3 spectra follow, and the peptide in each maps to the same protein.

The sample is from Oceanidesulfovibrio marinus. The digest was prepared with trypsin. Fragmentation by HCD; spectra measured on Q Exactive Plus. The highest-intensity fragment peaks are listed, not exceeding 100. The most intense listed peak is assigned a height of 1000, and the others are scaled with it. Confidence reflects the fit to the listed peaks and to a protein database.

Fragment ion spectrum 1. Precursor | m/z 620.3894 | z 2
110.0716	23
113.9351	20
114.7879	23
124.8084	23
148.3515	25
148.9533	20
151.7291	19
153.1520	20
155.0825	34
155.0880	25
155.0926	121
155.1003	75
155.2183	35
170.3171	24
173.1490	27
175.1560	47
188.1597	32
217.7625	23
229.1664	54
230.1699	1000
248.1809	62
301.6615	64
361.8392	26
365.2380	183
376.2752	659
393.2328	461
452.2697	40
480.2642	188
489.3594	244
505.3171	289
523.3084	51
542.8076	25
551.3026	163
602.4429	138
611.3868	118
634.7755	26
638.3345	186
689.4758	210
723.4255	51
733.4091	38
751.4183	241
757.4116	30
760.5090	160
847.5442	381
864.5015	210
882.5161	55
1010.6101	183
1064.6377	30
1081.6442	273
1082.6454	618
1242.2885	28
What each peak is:
230.1699: whole tag
376.2752: y1
393.2328: b1
847.5442: y6
489.3594: y2
751.4183: b5
689.4758: y4
864.5015: b6
480.2642: b2
638.3345: b4
365.2380: a1
551.3026: b3
760.5090: y5
602.4429: y3
611.3868: parent-18(2+)
723.4255: a5
523.3084: a3
452.2697: a2
733.4091: b5-18
Hits:
1. [TMT6plex]-YSASLLK[TMT6plex]	99%

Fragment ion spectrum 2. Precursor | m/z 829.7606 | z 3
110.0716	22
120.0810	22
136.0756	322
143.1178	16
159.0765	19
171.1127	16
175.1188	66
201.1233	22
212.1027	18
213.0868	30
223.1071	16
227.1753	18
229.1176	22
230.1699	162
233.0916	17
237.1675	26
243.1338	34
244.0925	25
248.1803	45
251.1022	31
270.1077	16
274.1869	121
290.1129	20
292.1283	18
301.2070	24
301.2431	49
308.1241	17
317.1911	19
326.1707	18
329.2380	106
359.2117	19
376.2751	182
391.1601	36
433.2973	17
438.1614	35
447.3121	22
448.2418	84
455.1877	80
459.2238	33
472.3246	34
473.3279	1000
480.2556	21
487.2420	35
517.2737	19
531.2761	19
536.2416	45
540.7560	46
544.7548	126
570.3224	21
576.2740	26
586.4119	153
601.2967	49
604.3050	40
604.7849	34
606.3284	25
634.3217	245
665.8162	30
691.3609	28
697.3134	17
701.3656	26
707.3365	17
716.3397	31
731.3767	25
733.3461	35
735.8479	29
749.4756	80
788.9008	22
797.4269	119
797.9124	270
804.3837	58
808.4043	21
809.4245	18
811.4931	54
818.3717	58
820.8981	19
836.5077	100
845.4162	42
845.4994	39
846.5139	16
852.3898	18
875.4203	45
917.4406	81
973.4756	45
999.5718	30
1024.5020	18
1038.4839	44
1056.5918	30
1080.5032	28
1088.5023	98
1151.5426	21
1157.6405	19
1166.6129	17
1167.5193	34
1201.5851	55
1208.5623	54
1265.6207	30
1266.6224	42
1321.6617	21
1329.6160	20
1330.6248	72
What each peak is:
473.3279: y2
136.0756: Y immonium
634.3217: b3
376.2751: y1
230.1699: whole tag
586.4119: y3
836.5077: y5
1088.5023: b7
448.2418: b2
455.1877: int(PNQD)
749.4756: y4
1330.6248: b9
1201.5851: b8
973.4756: b6
845.4162: b5
1266.6224: b9-64
243.1338: int(LE)
251.1022: int(YS)
999.5718: y6
1056.5918: y7
237.1675: y2(2+)
731.3767: b4
606.3284: a3
244.0925: int(QD)
301.2070: b1
229.1176: int(DL)
201.1233: int(DL-28)
570.3224: y8-18(2+)
290.1129: int(GYS-18)
1157.6405: y8
159.0765: int(TG)
1024.5020: b7-64
212.1027: int(PN)
697.3134: int(PNQDLE)
308.1241: int(GYS)
233.0916: int(YS-18)
223.1071: int(YS-28)
Hits:
1. [TMT6plex]-AM[Oxidation]WPNQDLETGYSYLPK[TMT6plex]	99%
Probably mixed in: [TMT6plex]-ENTEDVYAGIEYAAESAEAAR/3 at m/z 830.06, with y1 175.1188, y3 317.1911, y5 517.2737, y6 604.3050, y7 733.3461, y8 804.3837, b5 818.3717, y9 875.4203, b6 917.4406, y10 1038.4839, b7 1080.5032, b8 1151.5426, y11 1167.5193, b9 1208.5623

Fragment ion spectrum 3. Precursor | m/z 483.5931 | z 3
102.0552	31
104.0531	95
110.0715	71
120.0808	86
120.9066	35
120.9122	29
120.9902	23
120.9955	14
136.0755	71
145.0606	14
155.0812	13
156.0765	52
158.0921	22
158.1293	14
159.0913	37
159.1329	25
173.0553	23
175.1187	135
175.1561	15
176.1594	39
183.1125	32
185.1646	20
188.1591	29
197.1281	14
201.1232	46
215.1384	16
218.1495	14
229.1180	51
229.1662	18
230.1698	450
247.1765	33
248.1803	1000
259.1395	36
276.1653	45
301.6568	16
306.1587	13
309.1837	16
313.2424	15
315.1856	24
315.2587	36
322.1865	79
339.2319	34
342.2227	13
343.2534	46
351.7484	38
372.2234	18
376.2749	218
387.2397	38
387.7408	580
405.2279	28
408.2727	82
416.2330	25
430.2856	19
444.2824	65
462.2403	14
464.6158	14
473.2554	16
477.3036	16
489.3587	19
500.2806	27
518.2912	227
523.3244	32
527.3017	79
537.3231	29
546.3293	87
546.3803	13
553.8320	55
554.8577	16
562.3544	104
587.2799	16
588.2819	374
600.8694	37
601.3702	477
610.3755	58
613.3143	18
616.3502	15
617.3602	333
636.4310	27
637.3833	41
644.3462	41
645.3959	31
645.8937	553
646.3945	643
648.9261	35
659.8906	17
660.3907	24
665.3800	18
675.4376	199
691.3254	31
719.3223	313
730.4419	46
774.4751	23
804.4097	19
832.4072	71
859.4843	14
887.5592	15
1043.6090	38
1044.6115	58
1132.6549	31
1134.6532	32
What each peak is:
230.1698: whole tag
588.2819: b4
617.3602: y5
719.3223: b5
518.2912: y4
175.1187: y1
104.0531: M immonium
832.4072: b6
730.4419: y6
276.1653: y2
259.1395: y2-17
691.3254: a5
102.0552: E immonium
500.2806: y4-18
416.2330: b2
158.0921: y1-17
804.4097: a6
372.2234: y3-17
473.2554: b3
309.1837: y5(2+)
Hits:
1. [TMT6plex]-ADGDMIVELTR	99%

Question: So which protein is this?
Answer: Formate dehydrogenase-N subunit alpha (fdnG, A0A6P1ZH23).

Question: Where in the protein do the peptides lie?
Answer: YSASLLK (500-506), AMWPNQDLETGYSYLPK (507-523), ADGDMIVELTR (639-649).

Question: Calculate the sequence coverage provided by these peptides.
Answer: 35 out of 1004 residues (3%).